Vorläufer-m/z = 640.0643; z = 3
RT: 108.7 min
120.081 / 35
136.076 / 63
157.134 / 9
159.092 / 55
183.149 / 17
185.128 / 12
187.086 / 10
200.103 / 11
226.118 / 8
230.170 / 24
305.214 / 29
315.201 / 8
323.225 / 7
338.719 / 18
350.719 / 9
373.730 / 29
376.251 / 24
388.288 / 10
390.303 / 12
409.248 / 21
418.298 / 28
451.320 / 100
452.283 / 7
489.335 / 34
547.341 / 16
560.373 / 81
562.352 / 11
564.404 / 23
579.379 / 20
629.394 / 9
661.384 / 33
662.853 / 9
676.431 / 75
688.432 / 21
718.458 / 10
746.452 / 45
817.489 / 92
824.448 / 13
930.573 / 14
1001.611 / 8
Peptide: [TMTpro]-AIAWALAQIPQK[TMTpro]
Match probability: 0.99
Modified residues: a TMTpro tag on the N-terminus and a TMTpro tag on K12
Theoretical neutral mass: 1917.1697 Da
Precursor mass error: +0.7 ppm
Matched intensity: 62%
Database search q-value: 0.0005
Measured neutral mass: 1917.171 Da
Specificity: one end was not made by the enzyme
Fragment matches: {"y1": 451.320, "y2": 579.379, "y3": 676.431, "y3^2": 338.719, "b1": 376.251, "b2": 489.335, "b3": 560.373, "b4": 746.452, "b5": 817.489, "b6": 930.573, "b7": 1001.611, "y2-NH3": 562.352, "a4": 718.458, "internal-IA-CO": 157.134, "internal-IA": 185.128, "internal-AQ": 200.103, "internal-PQ": 226.118, "imm. W": 159.092, "intact tag": 305.214}

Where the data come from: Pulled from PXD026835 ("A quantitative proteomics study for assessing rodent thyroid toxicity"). Organism: Rattus norvegicus. Conditions of this sample: strain: Wistar (RjHan:WI), male; material: liver; fraction: 1. Enzyme: trypsin. Tandem mass spectra were obtained on Q Exactive HF by means of HCD fragmentation.